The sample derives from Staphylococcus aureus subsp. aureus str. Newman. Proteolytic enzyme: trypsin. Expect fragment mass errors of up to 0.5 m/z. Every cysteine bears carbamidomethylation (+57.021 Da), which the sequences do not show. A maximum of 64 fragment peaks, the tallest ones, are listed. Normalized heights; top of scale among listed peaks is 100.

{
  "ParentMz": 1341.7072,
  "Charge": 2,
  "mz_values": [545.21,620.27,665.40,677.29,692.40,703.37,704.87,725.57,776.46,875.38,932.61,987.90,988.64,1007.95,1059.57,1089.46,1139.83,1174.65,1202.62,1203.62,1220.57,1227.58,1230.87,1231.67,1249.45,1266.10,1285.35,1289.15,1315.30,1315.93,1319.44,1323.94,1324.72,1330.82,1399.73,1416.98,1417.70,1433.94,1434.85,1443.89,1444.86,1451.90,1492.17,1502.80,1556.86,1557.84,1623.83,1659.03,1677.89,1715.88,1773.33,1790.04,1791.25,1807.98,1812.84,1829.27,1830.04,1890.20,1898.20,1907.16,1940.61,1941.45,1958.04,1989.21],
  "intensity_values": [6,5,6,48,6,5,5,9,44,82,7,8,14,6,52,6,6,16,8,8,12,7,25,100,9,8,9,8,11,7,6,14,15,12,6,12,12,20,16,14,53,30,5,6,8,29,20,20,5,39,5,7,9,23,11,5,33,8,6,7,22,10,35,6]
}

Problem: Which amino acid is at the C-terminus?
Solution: Arginine, i.e. R.

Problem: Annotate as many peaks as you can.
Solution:
y12	1231.67
y8	875.38
y14	1444.86
y10	1059.57
y6	677.29
y7	776.46
y17	1715.88
y19	1958.04
y18	1830.04
b15	1451.90
y15	1557.84
b19	1807.98
b15-H2O	1433.94
y16	1659.03
b17	1623.83
y11	1174.65
a14	1324.72
y9	988.64
y13	1330.82
b13-H2O	1220.57
y18-NH3	1812.84
b8	725.57
b20-NH3	1890.20
b20	1907.16
b19-H2O	1790.04
b21-NH3	1989.21
y5	620.27
b18-NH3	1677.89

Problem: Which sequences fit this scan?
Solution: GPSASLLVQNGTLNVGDAIVVGNTYGR(+10) - confident, 99%

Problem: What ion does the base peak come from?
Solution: m/z 1231.67, ion y12, the last 12 residues (GDAIVVGNTYGR), charge 1+.

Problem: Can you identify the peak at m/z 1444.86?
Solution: At m/z 1444.86: y14, corresponding to the last 14 residues (NVGDAIVVGNTYGR), charge 1+.